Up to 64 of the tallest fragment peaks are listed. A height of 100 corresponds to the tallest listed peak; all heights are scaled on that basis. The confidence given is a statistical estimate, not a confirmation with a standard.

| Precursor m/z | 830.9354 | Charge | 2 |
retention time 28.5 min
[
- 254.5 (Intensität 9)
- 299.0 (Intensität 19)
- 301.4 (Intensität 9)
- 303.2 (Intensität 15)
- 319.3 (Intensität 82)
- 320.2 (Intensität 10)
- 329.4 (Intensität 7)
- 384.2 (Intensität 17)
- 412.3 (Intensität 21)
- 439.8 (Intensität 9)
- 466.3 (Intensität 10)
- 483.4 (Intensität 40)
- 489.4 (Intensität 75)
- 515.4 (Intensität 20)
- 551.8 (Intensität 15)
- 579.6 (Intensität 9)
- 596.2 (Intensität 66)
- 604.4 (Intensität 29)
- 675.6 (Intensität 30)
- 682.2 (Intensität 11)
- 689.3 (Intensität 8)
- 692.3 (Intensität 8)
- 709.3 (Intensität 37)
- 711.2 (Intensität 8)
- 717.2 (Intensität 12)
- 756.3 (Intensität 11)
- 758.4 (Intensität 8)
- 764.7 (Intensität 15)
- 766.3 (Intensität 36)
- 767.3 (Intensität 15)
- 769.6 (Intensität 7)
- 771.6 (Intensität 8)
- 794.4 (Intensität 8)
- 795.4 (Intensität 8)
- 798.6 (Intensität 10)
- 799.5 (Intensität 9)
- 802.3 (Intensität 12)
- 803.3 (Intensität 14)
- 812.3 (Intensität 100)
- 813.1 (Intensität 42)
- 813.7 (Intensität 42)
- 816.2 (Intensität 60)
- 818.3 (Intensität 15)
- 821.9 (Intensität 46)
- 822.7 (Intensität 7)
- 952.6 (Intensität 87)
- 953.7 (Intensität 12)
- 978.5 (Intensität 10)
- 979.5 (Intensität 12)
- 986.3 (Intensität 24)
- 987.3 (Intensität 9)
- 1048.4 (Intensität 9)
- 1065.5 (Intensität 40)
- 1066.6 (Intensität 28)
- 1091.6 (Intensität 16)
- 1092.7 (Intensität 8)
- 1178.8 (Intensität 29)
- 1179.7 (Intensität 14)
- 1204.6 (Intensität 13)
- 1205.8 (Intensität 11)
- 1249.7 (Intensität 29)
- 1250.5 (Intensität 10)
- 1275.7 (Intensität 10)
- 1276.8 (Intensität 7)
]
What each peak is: [(303.2, "y2"), (489.4, "y4"), (604.4, "y5"), (675.6, "y6"), (952.6, "y8"), (1065.5, "y9"), (1178.8, "y10"), (1249.7, "y11"), (682.2, "y12 2+"), (412.3, "b4"), (483.4, "b5"), (596.2, "b6"), (709.3, "b7"), (466.3, "b5-NH3"), (579.6, "b6-NH3"), (692.3, "b7-NH3"), (384.2, "a4"), (821.9, "precursor-H2O 2+"), (953.7, "y8 iso1"), (1066.6, "y9 iso1"), (1179.7, "y10 iso1"), (1250.5, "y11 iso1")]
Candidates, best first: {"[+26.0157]-SANIALINYADGEKR": 0.85}
Modifications: an acetaldehyde adduct on the N-terminus
Theoretical neutral mass: 1659.8580 Da
Mass error: -1.1 ppm
Protein match: Large ribosomal subunit protein uL2 (rplB, P42919)
Protein's organism: Bacillus subtilis
Precursor neutral mass: 1659.856 Da
Residues whose order the peaks leave open: S1-N3, N8-Y9, G12-E13, K14-R15

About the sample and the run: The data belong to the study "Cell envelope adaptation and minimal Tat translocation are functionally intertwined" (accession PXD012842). The sample was sourced from Bacillus subtilis subsp. subtilis. Proteins were proteolysed with trypsin. Acquisition: CID on LTQ Orbitrap. Fragment m/z values are accurate only to about 0.5.